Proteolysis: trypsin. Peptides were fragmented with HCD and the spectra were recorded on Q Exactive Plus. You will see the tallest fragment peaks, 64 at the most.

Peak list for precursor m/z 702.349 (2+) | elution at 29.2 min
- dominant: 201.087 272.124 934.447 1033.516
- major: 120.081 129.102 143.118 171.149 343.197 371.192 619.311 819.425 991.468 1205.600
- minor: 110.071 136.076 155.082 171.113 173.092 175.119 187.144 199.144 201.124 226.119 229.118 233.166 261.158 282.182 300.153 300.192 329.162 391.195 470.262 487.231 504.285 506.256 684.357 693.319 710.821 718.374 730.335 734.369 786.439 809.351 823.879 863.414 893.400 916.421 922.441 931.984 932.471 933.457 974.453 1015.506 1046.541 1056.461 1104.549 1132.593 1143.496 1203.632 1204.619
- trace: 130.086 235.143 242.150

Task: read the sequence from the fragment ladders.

Precursor m/z 702.349 at 2+ works out to 1402.683 Da neutral mass.

y fragments, read from the C-terminus, starting with one water and one proton (19.018):
y1 175.119: +156.101 = R
y3 391.195: +216.076 = a gap (could be D + T, or E + S, in either order)
y4 504.285: +113.090 = L/I
y5 619.311: +115.026 = D
y6 718.374: +99.063 = V
y7 819.425: +101.051 = T
y8 934.447: +115.022 = tentatively D
y9 1033.516: +99.069 = V
y10 1132.593: +99.077 = V
y11 1203.632: +71.039 = A
Going from the last y ion to the whole peptide (MH+): 200.06 = a stretch of undetermined residues

Take a proton (1.007) as the start and read the b series from the N-terminus:
b2 201.087: +200.080 = a gap (could be A + E, in either order)
b3 272.124: +71.037 = A
b4 371.192: +99.068 = V
b5 470.262: +99.070 = V

These singly charged ions give only part of the sequence: <200.080>AVV<115.022>TVDL<216.076>R. L is written for L/I.

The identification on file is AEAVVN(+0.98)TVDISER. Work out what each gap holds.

Gap 200.080 -> AE (200.080)
Gap 115.022 -> N(+0.98) (115.027)
Gap 216.076 -> SE (216.075)
Calculated mass 1402.694 Da; observed 1402.683 Da.

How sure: 0.90
Assigned peaks: 1033.52 = y9 | 272.12 = b3 | 934.45 = y8 | 201.09 = b2 | 371.19 = b4 | 819.43 = y7 | 171.15 = internal VV-CO | 143.12 = internal AV-CO | 343.20 = a4 | 619.31 = y5 | 504.29 = y4 | 199.14 = internal VV | 1132.59 = y10 | 718.37 = y6 | 173.09 = a2 | 171.11 = internal AV | 1203.63 = y11 | 175.12 = y1 | 1015.51 = y9-H2O | 201.12 = internal TV | 391.20 = y3 | 229.12 = internal DI | 916.42 = y8-H2O | 470.26 = b5